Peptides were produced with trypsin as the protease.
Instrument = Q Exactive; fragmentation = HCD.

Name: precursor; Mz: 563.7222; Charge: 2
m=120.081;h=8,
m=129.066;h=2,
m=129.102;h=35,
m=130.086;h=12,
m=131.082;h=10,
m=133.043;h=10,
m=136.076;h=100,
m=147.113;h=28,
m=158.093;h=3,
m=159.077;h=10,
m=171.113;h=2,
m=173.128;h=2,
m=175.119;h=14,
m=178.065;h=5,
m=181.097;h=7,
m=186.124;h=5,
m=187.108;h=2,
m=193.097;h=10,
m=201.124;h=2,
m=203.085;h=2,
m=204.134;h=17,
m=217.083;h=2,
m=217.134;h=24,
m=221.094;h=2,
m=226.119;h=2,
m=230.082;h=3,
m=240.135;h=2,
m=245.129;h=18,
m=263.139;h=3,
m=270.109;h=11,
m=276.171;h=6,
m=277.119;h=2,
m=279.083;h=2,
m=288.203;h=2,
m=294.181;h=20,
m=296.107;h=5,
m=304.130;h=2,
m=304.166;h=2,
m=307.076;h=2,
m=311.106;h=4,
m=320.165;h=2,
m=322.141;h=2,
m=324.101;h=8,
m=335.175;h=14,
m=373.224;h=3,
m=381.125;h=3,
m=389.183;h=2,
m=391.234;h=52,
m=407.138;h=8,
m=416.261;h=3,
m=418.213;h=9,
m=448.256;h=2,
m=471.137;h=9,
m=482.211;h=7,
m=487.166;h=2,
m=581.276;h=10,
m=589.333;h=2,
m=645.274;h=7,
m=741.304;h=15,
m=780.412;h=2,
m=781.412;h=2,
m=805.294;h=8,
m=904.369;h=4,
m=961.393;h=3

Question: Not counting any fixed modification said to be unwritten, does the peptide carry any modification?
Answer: Yes; carbamidomethylation on C4 and oxidation on M6.

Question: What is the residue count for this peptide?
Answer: A total of 9 residues.

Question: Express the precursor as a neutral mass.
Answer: A neutral mass of 1125.430 Da follows from (m/z − 1.00728) × 2.

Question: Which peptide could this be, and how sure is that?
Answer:
1) TGYC[+57.0215]YM[+15.9949]MGK | secure, 98%

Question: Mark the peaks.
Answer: 129.102 y_1-H2O+, 130.086 y_1-NH3+, 131.082 a_2+, 133.043 imm. C(cam), 136.076 imm. Y, 147.113 y_1+, 159.077 b_2+, 186.124 y_2-H2O+, 187.108 y_2-NH3+, 204.134 y_2+, 304.130 b_3-H2O+, 322.141 b_3+, 335.175 y_3+, 381.125 int. GYC[+57.0215], 418.213 y_4-CH4SO+, 471.137 int. C[+57.0215]YM[+15.9949], 482.211 y_4+, 487.166 int. YC[+57.0215]Y, 581.276 y_5-CH4SO+, 645.274 y_5+, 741.304 y_6-CH4SO+, 904.369 y_7-CH4SO+, 961.393 y_8-CH4SO+

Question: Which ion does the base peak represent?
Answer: The signal at m/z 136.076 corresponds to imm. Y, namely the immonium ion of tyrosine.

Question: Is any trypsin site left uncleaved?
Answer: Missed sites: 0.

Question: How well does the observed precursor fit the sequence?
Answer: m/z calculated: 563.7219. Resulting error: +0.5 ppm.